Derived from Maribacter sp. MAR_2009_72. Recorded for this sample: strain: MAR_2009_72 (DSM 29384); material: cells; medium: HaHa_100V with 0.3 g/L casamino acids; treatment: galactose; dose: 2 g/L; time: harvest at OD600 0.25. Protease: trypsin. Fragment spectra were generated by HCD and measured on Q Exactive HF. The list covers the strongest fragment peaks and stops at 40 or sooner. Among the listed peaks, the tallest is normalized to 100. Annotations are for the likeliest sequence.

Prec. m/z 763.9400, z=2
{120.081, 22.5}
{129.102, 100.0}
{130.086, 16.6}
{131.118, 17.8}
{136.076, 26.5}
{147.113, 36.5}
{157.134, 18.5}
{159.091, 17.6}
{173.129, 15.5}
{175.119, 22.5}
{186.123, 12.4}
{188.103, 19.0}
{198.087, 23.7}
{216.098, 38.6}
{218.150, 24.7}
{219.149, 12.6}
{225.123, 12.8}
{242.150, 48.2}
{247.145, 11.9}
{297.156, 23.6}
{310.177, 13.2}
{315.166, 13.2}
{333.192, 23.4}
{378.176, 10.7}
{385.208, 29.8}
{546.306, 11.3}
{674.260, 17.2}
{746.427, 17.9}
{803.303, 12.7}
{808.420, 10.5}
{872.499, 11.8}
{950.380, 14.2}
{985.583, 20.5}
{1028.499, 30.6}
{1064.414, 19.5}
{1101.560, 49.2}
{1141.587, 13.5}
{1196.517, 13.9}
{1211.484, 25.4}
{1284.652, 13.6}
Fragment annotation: y1 +K (147.113); y2 +W (333.192); y4 +NV (546.306); y7 +NIV (872.499); y8 +L (985.583); y1-H2O (129.102); y1-NH3 (130.086); a2 (157.134); imm. W (159.091)
Putative IDs: {"AIDNKLNIVNVWK": "70%", "AIDNKINIVNVWK": "25%"}